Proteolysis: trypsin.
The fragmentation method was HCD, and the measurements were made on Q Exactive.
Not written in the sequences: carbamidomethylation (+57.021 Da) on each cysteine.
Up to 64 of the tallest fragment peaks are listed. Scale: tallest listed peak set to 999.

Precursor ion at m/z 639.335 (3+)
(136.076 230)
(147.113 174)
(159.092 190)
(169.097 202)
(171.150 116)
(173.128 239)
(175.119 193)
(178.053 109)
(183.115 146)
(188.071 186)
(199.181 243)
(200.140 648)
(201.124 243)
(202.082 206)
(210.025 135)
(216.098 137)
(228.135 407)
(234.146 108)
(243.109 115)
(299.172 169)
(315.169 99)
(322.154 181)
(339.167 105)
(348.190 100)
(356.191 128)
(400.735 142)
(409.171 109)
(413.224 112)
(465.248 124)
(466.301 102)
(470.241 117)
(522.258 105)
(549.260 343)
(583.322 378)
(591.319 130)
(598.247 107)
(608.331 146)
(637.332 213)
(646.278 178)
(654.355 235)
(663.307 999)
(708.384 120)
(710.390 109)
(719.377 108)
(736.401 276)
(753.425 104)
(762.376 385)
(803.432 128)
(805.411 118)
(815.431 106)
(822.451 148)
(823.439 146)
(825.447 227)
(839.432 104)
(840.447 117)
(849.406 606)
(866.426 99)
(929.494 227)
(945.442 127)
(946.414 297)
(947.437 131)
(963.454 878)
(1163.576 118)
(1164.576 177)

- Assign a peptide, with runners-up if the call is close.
  NLQNLAVSINSVNSNNSK
Estimated probability: 99%

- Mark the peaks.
  147.11: y1 | 173.13: int. SI-CO | 183.12: int. SI-H2O | 200.14: a2 | 201.12: int. SI | 202.08: int. NS | 228.14: b2 | 234.15: y2 | 243.11: int. QN | 299.17: int. NLA | 315.17: int. SIN | 339.17: b3-NH3 | 348.19: y3 | 356.19: b3 | 470.24: b4 | 549.26: y5 | 583.32: b5 | 637.33: b6-NH3 | 646.28: y6-NH3 | 654.36: b6 | 663.31: y6 | 736.40: b7-NH3 | 753.43: b7 | 762.38: y7 | 822.45: b8-H2O | 823.44: b8-NH3 | 840.45: b8 | 849.41: y8 | 945.44: y9-H2O | 946.41: y9-NH3 | 963.45: y9 | 1163.58: y11